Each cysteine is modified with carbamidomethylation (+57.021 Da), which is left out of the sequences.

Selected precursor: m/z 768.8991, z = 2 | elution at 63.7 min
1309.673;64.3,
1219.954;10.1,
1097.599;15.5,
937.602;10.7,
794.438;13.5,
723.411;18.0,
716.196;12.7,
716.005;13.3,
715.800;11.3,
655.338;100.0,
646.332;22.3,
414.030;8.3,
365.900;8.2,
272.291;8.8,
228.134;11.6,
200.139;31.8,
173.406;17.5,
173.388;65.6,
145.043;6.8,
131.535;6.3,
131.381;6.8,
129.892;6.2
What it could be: no confident match
Measured neutral mass: 1535.784 Da

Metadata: Derived from Ferrimicrobium acidiphilum DSM 19497. Sample conditions: run type: fraction series; strain: DSM 19497; material: cells; fraction: basic reverse phase fraction 07. Peptides were generated by digestion with trypsin. MS instrument: Orbitrap Fusion | fragmentation: HCD.